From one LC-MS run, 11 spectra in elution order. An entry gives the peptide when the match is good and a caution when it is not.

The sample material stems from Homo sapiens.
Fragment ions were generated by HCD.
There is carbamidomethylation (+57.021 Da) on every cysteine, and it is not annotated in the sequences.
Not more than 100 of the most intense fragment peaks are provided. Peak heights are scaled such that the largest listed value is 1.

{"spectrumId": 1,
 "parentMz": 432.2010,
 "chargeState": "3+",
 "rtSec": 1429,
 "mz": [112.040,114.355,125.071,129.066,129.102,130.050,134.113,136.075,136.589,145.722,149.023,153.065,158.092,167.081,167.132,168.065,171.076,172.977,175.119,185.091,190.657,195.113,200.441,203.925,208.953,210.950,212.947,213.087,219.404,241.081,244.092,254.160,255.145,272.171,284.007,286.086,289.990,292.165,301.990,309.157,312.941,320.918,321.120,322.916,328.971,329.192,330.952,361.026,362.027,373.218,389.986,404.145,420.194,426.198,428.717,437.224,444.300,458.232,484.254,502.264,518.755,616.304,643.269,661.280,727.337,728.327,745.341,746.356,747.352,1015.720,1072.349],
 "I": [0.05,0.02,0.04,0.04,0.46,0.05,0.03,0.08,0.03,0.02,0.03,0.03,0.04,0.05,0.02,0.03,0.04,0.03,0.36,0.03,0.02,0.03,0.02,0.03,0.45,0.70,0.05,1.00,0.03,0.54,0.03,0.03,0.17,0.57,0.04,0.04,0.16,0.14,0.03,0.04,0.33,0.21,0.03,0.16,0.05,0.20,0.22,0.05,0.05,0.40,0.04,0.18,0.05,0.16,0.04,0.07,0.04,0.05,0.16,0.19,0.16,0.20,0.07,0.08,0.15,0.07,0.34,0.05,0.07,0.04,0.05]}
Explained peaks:
y1 175.119
y2 272.171
y2^2 136.589
y3 373.218
y4 502.264
y5 616.304
y6 745.341
y7^2 437.224
y8^2 518.755
b1 130.050
y1-NH3 158.092
y2-H2O 254.160
y2-NH3 255.145
y4-H2O 484.254
y6-H2O 727.337
b2-H2O 241.081
b3-H2O 404.145
b5-H2O 661.280
precursor-H2O^3 426.198
int(EN) 244.092
int(YK) 292.165
immonium Y 136.075
Best candidate: [Acetyl]-SEYKENETPR 99%
Backbone bonds with an ion: 9 of 9

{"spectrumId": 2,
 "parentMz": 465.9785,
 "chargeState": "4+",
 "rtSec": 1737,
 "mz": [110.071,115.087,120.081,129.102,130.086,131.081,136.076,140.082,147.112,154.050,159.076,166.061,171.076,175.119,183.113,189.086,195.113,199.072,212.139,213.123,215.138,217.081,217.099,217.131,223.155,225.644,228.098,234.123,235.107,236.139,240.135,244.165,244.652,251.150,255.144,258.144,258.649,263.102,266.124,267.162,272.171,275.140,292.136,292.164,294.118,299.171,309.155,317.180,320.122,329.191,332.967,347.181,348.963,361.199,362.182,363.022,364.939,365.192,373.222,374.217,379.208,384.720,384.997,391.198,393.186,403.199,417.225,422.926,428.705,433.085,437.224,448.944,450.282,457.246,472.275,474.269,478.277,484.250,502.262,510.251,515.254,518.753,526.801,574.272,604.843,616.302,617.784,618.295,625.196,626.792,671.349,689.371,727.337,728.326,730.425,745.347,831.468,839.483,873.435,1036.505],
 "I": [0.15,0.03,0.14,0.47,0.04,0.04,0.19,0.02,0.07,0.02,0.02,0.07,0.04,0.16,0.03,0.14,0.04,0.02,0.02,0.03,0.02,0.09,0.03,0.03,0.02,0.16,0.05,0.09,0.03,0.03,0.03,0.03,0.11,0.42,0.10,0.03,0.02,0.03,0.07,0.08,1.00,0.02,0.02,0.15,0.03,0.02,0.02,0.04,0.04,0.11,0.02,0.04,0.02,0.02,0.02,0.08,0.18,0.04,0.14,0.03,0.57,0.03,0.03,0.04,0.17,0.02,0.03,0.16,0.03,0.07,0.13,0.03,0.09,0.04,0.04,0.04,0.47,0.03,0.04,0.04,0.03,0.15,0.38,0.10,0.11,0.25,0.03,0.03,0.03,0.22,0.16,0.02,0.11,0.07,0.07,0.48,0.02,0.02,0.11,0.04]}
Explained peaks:
y1 175.119
y2 272.171
y3 373.222
y4 502.262
y5 616.302
y6 745.347
y7 873.435
y7^2 437.224
y8 1036.505
y8^2 518.753
y10^2 626.792
b2 251.150
b3 379.208
b4 478.277
y2-NH3 255.144
y4-H2O 484.250
y6-H2O 727.337
y6-NH3 728.326
y9-H2O^2 574.272
y10-H2O^2 617.784
b3-H2O 361.199
b3-NH3 362.182
a2 223.155
a4 450.282
int(SE-CO) 189.086
int(SE-H2O) 199.072
int(SE) 217.081
int(KE-H2O) 240.135
int(KE) 258.144
int(HQ) 266.124
int(YK) 292.164
int(HQV) 365.192
immonium H 110.071
immonium Y 136.076
Best candidate: IHQVMSEYKENETPR 99%
Backbone bonds with an ion: 12 of 14

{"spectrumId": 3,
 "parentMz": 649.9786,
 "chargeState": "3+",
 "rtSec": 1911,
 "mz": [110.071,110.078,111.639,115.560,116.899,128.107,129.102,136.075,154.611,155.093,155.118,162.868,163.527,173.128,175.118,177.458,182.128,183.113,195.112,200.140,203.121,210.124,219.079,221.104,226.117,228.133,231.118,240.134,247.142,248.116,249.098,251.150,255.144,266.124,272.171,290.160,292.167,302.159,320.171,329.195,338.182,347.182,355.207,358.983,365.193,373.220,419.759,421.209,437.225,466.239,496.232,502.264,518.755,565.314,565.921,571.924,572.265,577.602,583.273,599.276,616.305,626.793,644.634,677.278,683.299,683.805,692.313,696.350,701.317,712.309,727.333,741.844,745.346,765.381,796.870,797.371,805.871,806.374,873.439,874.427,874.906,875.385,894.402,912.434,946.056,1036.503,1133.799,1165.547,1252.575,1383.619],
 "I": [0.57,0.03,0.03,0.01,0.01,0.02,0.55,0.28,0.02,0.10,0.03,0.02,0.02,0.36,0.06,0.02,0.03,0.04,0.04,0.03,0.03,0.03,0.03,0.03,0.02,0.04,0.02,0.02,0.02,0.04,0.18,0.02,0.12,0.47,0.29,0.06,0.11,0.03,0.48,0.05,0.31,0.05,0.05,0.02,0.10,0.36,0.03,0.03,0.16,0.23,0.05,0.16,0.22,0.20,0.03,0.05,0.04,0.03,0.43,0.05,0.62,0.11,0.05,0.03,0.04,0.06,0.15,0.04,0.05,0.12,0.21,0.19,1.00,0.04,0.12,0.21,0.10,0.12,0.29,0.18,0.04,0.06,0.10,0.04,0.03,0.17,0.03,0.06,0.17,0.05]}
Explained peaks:
y1 175.118
y2 272.171
y3 373.220
y4 502.264
y5 616.305
y6 745.346
y7 873.439
y7^2 437.225
y8 1036.503
y8^2 518.755
y9 1165.547
y9^2 583.273
y10 1252.575
y10^2 626.793
y11 1383.619
y11^2 692.313
y12^2 741.844
y13^2 805.871
b3 338.182
b4 466.239
b5 565.314
b6 696.350
b8 912.434
y2-NH3 255.144
y3-H2O 355.207
y5-NH3 599.276
y6-H2O 727.333
y11-H2O^2 683.299
y11-NH3^2 683.805
y13-H2O^2 796.870
y13-NH3^2 797.371
b2-H2O 183.113
b3-H2O 320.171
b7-H2O 765.381
b8-H2O 894.402
a2 173.128
int(QV-CO) 200.140
int(VM-CO) 203.121
int(MS) 219.079
int(QV) 228.133
int(VM) 231.118
int(IH) 251.150
int(HQ) 266.124
int(YK) 292.167
int(HQV) 365.193
int(EYK) 421.209
int(HQVM) 496.232
immonium H 110.071
immonium Y 136.075
y13^2 iso1 806.374
Best candidate: SIHQVMSEYKENETPR 99%
Backbone bonds with an ion: 13 of 15

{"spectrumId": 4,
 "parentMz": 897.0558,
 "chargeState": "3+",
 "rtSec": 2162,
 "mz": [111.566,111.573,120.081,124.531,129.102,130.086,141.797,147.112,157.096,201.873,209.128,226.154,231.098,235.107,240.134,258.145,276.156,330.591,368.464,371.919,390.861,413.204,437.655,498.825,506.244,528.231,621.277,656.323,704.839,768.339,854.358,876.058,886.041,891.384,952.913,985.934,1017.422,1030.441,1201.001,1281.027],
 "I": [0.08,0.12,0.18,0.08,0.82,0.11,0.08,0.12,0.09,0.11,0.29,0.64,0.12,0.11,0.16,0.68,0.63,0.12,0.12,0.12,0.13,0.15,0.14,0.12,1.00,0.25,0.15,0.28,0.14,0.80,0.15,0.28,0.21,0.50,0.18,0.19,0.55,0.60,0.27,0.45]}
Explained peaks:
y1 147.112
y2 276.156
y4 506.244
y5 621.277
y6 768.339
y8 1030.441
y17^2 1017.422
y22^2 1281.027
y22^3 854.358
b2 226.154
b3^2 157.096
b6 656.323
y1-H2O 129.102
y1-NH3 130.086
y2-H2O 258.145
b2-NH3 209.128
precursor-NH3^3 891.384
int(TE) 231.098
int(PSID) 413.204
int(PSIDD) 528.231
immonium F 120.081
Best candidate: KPSIDDSRPM[Oxidation]SANEDFDFDTEEK 90%
Backbone bonds with an ion: 10 of 22

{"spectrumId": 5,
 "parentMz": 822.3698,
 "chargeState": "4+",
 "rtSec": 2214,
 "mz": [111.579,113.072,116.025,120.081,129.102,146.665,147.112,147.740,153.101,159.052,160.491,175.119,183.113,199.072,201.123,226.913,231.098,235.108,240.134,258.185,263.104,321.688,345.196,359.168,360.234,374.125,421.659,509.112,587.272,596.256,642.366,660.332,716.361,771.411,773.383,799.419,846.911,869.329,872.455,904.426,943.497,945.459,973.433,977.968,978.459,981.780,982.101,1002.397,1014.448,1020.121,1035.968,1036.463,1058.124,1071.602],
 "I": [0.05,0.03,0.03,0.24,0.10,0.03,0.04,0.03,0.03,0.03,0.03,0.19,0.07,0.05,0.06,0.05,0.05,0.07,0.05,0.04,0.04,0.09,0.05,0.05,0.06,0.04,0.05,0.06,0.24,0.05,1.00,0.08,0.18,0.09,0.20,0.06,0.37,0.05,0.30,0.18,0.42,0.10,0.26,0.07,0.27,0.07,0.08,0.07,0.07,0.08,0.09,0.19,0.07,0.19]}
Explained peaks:
y1 175.119
y3 360.234
y6 642.366
y6^2 321.688
y7 771.411
y8 872.455
y9 943.497
y10 1071.602
y14^2 773.383
y15^2 846.911
y16^2 904.426
y17^2 977.968
y28^3 1058.124
b5 587.272
b9 973.433
a2 201.123
int(TE) 231.098
int(DF-CO) 235.108
int(DF) 263.104
int(DSR) 359.168
immonium F 120.081
Best candidate: IDDSRPMSANEDFDFDTEEKATEPANGKR at M+1 90%
Backbone bonds with an ion: 14 of 28

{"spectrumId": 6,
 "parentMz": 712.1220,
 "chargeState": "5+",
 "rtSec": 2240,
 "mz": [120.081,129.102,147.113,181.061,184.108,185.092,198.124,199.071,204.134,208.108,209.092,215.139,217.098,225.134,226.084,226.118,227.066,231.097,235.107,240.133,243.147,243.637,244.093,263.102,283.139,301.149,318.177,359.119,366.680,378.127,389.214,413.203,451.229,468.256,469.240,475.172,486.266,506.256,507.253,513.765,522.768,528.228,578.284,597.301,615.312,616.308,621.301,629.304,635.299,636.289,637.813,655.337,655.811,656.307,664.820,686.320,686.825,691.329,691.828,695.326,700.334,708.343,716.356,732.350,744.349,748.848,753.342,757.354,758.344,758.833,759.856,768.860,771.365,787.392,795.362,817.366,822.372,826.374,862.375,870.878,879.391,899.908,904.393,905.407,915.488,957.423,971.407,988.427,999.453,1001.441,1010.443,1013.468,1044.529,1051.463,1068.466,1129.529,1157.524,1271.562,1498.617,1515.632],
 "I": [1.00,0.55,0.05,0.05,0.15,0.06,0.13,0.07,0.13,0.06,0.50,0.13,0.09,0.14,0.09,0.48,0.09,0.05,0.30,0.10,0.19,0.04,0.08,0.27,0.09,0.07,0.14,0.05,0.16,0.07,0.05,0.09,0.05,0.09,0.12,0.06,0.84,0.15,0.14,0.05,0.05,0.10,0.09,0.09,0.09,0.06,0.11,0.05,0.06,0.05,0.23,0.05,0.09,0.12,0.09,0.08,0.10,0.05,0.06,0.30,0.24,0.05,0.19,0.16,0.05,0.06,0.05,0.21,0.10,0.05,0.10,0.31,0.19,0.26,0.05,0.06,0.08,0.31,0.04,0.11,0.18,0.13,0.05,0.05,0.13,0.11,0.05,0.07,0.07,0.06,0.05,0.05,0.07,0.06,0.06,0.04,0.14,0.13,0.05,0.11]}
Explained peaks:
y1 147.113
y2 204.134
y3 318.177
y4 389.214
y5 486.266
y5^2 243.637
y6 615.312
y7 716.356
y8 787.392
y9 915.488
y10 1044.529
y10^2 522.768
y12^2 637.813
y13^2 695.326
y14^2 768.860
y15^2 826.374
y16^2 899.908
y17^2 957.423
b2 243.147
b6 655.337
b9^2 507.253
b11^2 621.301
b12^2 664.820
b13^2 700.334
b14^2 757.354
b16^2 879.391
b18^2 1010.443
y1-H2O 129.102
y3-NH3 301.149
y5-NH3 469.240
y6-H2O 597.301
y10-H2O^2 513.765
y11-H2O^2 578.284
y12-NH3^2 629.304
y13-H2O^2 686.320
y14-H2O^2 759.856
y15-H2O^2 817.366
b2-H2O 225.134
b2-NH3 226.118
b7-NH3 753.342
b12-H2O^2 655.811
b12-NH3^2 656.307
b13-H2O^2 691.329
b14-NH3^2 748.848
b16-NH3^2 870.878
b18-H2O^2 1001.441
int(PS) 185.092
int(NE-H2O) 226.084
int(TE) 231.097
int(DF-CO) 235.107
int(NE) 244.093
int(DF) 263.102
int(PAN) 283.139
int(NED) 359.119
int(DFD) 378.127
int(PSID) 413.203
int(PSIDD) 528.228
immonium F 120.081
y13-H2O^2 iso1 686.825
b13-H2O^2 iso1 691.828
Best candidate: NKPSIDDSRPMSANEDFDFDTEEKATEPANGK at M+1 90%
Backbone bonds with an ion: 23 of 31

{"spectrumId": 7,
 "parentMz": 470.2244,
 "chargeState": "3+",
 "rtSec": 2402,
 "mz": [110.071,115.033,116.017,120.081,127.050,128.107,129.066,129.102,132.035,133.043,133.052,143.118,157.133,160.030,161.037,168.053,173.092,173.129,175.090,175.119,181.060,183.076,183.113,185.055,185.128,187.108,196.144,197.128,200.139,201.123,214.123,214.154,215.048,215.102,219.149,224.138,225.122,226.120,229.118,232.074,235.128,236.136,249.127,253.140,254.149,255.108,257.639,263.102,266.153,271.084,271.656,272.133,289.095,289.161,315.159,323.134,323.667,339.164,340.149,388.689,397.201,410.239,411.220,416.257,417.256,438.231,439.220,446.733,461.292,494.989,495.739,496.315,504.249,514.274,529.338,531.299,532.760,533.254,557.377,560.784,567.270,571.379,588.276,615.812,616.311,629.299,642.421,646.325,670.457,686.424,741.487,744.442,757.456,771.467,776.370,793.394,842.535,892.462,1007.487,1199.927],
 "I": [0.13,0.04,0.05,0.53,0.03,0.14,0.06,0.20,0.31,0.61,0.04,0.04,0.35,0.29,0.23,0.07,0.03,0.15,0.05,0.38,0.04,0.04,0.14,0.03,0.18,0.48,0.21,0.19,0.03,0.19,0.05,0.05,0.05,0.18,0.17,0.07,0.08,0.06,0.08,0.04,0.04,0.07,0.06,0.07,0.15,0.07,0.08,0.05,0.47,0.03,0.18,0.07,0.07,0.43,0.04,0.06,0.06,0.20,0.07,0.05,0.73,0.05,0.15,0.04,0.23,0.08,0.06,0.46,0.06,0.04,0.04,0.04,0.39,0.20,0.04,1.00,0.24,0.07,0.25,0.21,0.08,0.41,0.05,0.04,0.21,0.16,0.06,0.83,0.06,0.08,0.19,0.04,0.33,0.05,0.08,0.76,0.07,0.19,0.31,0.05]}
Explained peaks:
y1 175.119
y2 289.161
y3 417.256
y4 531.299
y4^2 266.153
y5 646.325
y5^2 323.667
y6 793.394
y6^2 397.201
y7 892.462
y7^2 446.733
y8 1007.487
y8^2 504.249
b2 289.095
y2-NH3 272.133
y4-NH3 514.274
y4-NH3^2 257.639
y5-NH3 629.299
y6-NH3 776.370
y6-NH3^2 388.689
y8-NH3^2 495.739
y10-H2O^2 615.812
y10-NH3^2 616.311
b2-H2O 271.084
a1 133.043
int(DV-CO) 187.108
int(LD-CO) 201.123
int(DV) 215.102
int(LD) 229.118
int(FD) 263.102
immonium F 120.081
Best candidate: CQLDVFDNKNR 99%
Backbone bonds with an ion: 9 of 10

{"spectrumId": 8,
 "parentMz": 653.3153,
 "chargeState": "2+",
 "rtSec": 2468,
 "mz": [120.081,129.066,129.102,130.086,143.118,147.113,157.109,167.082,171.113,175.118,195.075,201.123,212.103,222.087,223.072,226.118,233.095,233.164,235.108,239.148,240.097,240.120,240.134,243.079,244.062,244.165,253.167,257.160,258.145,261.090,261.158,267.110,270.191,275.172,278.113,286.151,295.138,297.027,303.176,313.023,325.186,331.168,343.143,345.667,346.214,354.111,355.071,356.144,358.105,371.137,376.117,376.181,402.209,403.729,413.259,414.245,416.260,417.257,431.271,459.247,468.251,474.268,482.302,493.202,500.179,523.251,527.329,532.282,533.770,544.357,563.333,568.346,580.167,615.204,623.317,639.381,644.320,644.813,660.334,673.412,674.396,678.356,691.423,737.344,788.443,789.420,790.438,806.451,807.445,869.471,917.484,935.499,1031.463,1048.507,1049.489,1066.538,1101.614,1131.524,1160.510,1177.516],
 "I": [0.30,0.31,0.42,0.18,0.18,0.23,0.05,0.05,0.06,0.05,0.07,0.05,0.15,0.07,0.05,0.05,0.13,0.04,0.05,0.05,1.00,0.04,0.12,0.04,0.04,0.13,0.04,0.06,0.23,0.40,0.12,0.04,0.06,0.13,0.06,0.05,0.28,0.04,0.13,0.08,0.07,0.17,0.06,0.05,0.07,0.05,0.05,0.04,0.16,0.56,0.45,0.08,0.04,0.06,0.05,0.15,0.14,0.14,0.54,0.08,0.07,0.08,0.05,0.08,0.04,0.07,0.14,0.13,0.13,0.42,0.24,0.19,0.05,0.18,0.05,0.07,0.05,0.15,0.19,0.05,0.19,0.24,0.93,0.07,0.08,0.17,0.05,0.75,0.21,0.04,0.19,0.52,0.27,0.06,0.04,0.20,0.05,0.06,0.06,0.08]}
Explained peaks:
y2 275.172
y3 431.271
y4 544.357
y5 691.423
y5^2 346.214
y6 806.451
y6^2 403.729
y7 935.499
y7^2 468.251
y8 1066.538
y8^2 533.770
b2 240.097
b3 371.137
b4 500.179
b5 615.204
b8 1031.463
y1-H2O 129.066
y2-H2O 257.160
y2-NH3 258.145
y3-H2O 413.259
y3-NH3 414.245
y4-NH3 527.329
y5-NH3 674.396
y6-H2O 788.443
y6-NH3 789.420
y7-H2O 917.484
y7-H2O^2 459.247
y8-H2O 1048.507
y8-NH3 1049.489
b2-H2O 222.087
b2-NH3 223.072
b3-NH3 354.111
a2 212.103
a3 343.143
precursor-H2O^2 644.320
precursor-NH3^2 644.813
int(ME-CO) 233.095
int(FL-CO) 233.164
int(ME-H2O) 243.079
int(ME) 261.090
int(FL) 261.158
int(LR) 270.191
int(MED-H2O) 358.105
int(MED) 376.117
int(FLR) 417.257
immonium F 120.081
Best candidate: [Gln->pyro-Glu]-QQMEDFLRKQ 99%
Backbone bonds with an ion: 7 of 9

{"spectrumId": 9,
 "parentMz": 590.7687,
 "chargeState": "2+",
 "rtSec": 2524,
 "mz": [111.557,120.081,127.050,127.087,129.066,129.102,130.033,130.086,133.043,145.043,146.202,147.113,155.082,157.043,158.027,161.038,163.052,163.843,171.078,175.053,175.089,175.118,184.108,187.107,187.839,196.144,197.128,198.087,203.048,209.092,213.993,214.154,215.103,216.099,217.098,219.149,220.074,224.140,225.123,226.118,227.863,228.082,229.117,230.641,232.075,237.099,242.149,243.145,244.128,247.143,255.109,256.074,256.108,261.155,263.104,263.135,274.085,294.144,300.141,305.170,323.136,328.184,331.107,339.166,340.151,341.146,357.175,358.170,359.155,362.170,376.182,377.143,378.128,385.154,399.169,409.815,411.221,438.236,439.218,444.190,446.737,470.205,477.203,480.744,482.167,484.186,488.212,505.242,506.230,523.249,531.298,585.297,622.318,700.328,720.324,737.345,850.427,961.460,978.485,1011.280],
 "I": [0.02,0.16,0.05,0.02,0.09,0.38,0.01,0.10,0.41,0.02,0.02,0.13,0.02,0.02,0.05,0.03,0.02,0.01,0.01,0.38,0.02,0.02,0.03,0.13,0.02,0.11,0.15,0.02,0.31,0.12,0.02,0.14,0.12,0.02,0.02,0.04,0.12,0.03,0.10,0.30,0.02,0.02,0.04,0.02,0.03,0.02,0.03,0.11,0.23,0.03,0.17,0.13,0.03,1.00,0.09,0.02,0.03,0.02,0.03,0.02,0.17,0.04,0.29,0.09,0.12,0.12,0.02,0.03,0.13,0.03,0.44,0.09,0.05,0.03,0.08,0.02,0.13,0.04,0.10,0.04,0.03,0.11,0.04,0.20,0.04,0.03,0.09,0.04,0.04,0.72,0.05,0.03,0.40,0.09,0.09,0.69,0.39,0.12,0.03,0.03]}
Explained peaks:
y1 147.113
y2 261.155
y3 376.182
y4 523.249
y5 622.318
y6 737.345
y7 850.427
y8 978.485
b1 203.048
b2 331.107
b3 444.190
y1-H2O 129.102
y1-NH3 130.086
y2-H2O 243.145
y2-NH3 244.128
y3-H2O 358.170
y3-NH3 359.155
y4-H2O 505.242
y6-NH3 720.324
y8-NH3 961.460
y8-H2O^2 480.744
a1 175.053
int(DV-CO) 187.107
int(QL-CO) 214.154
int(DV) 215.103
int(VF-CO) 219.149
int(LD) 229.117
int(QL) 242.149
int(VF) 247.143
int(FD) 263.104
int(LDV) 328.184
int(QLD) 357.175
int(DVF) 362.170
int(FDN) 377.143
immonium F 120.081
immonium C(cam) 133.043
Best candidate: [Acetyl]-CQLDVFDNK 99%
Backbone bonds with an ion: 8 of 8

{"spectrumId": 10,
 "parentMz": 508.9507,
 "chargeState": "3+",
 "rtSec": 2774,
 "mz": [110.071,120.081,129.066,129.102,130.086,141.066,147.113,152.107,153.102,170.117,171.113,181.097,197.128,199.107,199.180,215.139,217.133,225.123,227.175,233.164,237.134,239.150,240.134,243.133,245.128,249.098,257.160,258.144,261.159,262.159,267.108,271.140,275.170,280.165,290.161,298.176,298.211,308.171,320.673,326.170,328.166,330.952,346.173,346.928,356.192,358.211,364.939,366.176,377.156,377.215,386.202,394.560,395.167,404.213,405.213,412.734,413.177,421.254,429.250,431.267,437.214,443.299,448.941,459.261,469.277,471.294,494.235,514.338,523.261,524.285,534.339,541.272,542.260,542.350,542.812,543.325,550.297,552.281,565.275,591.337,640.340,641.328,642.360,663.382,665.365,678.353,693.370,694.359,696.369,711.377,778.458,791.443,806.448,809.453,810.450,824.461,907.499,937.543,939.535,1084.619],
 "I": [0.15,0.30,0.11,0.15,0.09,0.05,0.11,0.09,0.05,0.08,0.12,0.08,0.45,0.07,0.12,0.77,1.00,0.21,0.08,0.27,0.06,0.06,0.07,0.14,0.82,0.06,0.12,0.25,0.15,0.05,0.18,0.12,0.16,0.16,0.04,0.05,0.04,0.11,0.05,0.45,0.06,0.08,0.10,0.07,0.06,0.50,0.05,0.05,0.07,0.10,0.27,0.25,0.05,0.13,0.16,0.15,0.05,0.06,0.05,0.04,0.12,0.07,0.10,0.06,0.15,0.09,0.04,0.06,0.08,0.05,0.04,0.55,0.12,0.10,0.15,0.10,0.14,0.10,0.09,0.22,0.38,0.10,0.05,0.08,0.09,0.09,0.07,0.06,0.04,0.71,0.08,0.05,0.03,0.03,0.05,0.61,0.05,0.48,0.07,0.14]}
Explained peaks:
y1 147.113
y2 275.170
y3 404.213
y4 541.272
y4^2 271.140
y5 640.340
y5^2 320.673
y6 711.377
y6^2 356.192
y7 824.461
y7^2 412.734
y8 937.543
y8^2 469.277
y9 1084.619
y9^2 542.812
y10^2 591.337
y10^3 394.560
b2 243.133
y1-H2O 129.102
y1-NH3 130.086
y2-H2O 257.160
y2-NH3 258.144
y3-H2O 386.202
y4-H2O 523.261
y6-H2O 693.370
y7-H2O 806.448
b2-H2O 225.123
b3-H2O 326.170
a2 215.139
int(AV) 171.113
int(TP-H2O) 181.097
int(TP) 199.107
int(LL-CO) 199.180
int(PF-CO) 217.133
int(LL) 227.175
int(FL-CO) 233.164
int(VH) 237.134
int(PF) 245.128
int(HE-H2O) 249.098
int(FL) 261.159
int(HE) 267.108
int(LLA) 298.211
int(AVH) 308.171
int(TPF-H2O) 328.166
int(TPF) 346.173
int(PFL) 358.211
int(VHE) 366.176
int(HEQ-H2O) 377.156
int(HEQ) 395.167
int(LAVH) 421.254
int(AVHE) 437.214
int(LTPF) 459.261
int(PFLL) 471.294
int(VHEQ) 494.235
immonium H 110.071
immonium F 120.081
Best candidate: ELTPFLLAVHEQK 99%
Backbone bonds with an ion: 11 of 12

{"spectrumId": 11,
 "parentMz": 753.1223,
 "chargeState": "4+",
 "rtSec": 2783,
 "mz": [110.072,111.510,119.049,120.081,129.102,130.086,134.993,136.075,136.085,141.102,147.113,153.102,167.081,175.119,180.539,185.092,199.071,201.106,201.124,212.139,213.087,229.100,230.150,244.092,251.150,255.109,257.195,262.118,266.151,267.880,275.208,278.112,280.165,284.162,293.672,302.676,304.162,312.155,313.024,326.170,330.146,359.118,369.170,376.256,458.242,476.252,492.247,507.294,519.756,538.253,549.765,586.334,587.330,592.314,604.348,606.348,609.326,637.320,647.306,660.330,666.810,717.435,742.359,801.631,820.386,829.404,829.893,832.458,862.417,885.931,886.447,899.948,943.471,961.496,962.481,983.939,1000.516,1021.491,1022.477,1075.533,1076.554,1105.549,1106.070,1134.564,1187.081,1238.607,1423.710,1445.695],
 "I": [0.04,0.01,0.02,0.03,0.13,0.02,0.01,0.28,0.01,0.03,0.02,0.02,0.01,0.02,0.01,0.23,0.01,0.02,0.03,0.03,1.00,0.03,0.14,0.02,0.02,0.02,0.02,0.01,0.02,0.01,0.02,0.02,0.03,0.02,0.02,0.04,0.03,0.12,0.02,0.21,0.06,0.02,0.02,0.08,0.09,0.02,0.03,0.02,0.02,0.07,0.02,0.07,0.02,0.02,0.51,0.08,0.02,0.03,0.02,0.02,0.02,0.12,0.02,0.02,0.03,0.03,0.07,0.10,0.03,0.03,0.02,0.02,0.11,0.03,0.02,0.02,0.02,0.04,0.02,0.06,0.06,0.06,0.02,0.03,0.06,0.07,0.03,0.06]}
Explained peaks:
y1 147.113
y2 275.208
y3 376.256
y4 507.294
y5 604.348
y5^2 302.676
y6 717.435
y7 832.458
y8 961.496
y9 1075.533
y10 1238.607
y18^2 1076.554
b2 213.087
b3 326.170
b5 538.253
b6 637.320
b13 1423.710
b15^2 829.404
b16^2 885.931
y1-H2O 129.102
y1-NH3 130.086
y2-H2O 257.195
y5-H2O 586.334
y5-NH3 587.330
y5-H2O^2 293.672
b15-H2O^2 820.386
a2 185.092
a6 609.326
int(PM-CO) 201.106
int(TK-H2O) 212.139
int(PM) 229.100
int(TK) 230.150
int(NE) 244.092
int(LH) 251.150
int(YN) 278.112
int(PDV) 312.155
int(PMT) 330.146
int(NED) 359.118
int(PMTK) 458.242
immonium H 110.072
immonium Y 136.075
Best candidate: PDLPDVYGNTTLHYAIYNEDIPMTKK at M+1 75%; else PDLPDVYGN[Deamidated]TTLHYAIYNEDIPMTKK 15%
A deamidated peptide is hard to tell from a heavier isotope of the unmodified one.